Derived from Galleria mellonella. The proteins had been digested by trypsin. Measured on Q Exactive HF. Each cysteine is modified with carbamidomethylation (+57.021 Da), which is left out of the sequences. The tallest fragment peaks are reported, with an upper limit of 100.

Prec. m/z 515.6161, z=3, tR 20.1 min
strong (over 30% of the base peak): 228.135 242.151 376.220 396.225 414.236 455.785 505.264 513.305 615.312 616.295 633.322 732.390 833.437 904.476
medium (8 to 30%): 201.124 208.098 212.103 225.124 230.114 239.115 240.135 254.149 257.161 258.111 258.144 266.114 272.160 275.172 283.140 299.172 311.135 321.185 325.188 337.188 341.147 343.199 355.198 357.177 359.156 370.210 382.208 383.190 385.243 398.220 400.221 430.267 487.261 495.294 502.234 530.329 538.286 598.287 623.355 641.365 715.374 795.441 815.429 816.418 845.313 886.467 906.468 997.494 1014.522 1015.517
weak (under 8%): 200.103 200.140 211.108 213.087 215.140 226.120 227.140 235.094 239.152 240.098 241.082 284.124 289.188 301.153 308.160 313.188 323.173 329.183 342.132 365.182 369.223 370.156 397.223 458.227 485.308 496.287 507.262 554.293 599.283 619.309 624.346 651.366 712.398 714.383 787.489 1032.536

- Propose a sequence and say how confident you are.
  1. LQTAVQATVQETQK [99%]

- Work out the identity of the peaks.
  200.103	internal-QA
200.140	internal-VQ-CO
201.124	internal-TV
212.103	internal-QT-H2O
225.124	b2-NH3
228.135	internal-VQ
230.114	internal-QT
240.098	internal-QE-H2O
242.151	b2
254.149	internal-TAV-H2O
257.161	y2-H2O
258.111	internal-QE
258.144	y2-NH3
272.160	internal-TAV
275.172	y2
283.140	internal-QTA-H2O
299.172	internal-AVQ
301.153	internal-QTA
308.160	y5-H2O++
325.188	b3-H2O
329.183	internal-TVQ
341.147	internal-QET-H2O
343.199	b3
357.177	internal-VQE
359.156	internal-QET
370.210	internal-AVQA
376.220	y3
396.225	b4-H2O
400.221	internal-QTAV
414.236	b4
458.227	internal-TVQE
485.308	a5
495.294	b5-H2O
505.264	y4
513.305	b5
615.312	y5-H2O
616.295	y5-NH3
623.355	b6-H2O
633.322	y5
641.365	b6
712.398	b7
714.383	y6-H2O
732.390	y6
795.441	b8-H2O
815.429	y7-H2O
816.418	y7-NH3
833.437	y7
886.467	y8-H2O
904.476	y8
1014.522	y9-H2O
1015.517	y9-NH3
1032.536	y9

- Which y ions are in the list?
  y2, y3, y4, y5, y6, y7, y8 and y9.